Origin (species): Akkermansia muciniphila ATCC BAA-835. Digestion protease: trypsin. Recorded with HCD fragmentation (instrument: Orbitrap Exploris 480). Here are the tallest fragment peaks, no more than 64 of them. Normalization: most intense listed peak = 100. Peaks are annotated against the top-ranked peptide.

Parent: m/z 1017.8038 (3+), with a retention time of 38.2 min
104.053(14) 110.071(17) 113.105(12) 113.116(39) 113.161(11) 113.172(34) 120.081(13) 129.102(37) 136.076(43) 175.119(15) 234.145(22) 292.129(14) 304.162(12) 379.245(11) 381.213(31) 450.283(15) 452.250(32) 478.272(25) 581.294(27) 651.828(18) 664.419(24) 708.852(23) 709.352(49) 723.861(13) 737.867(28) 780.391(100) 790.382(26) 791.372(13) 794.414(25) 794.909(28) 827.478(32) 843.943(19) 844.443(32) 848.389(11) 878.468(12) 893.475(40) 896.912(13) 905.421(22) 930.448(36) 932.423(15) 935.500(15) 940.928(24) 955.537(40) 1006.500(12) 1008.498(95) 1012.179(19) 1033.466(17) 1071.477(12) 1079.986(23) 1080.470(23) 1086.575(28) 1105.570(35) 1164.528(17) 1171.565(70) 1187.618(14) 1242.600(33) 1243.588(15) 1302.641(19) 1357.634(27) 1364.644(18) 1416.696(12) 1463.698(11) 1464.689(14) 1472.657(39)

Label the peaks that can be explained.
y7 (780.39) | y9 (1008.50) | y10 (1171.57) | y6 (709.35) | Imm-Y (136.08) | y8 (893.48) | b8 (955.54) | y13 (1472.66) | y1-H2O (129.10) | y11 (1242.60) | b7 (827.48) | y4 (452.25) | y3 (381.21) | b9 (1086.58) | y5 (581.29) | y12 (1357.63) | b13²⁺ (790.38) | b8²⁺ (478.27) | b6 (664.42) | b16²⁺ (940.93) | b12²⁺ (708.85) | y2 (234.15) | b11 (1302.64) | b11²⁺ (651.83) | Imm-H (110.07) | b16-NH3²⁺ (932.42) | b4 (450.28) | int(YQ) (292.13) | b10 (1187.62) | Imm-M (104.05) | Imm-F (120.08) | b12 (1416.70) | b3 (379.25)

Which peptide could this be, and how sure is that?
KLHATLYQMTDNYDDAYDIAQEAFSK
Match confidence: 99%

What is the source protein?
RNA polymerase, sigma-24 subunit, ECF subfamily (Amuc_0459, B2UNI5), residues 37 to 62.

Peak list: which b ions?
b3, b4, b6, b7, b8, b9, b10, b11, b12, b13 and b16.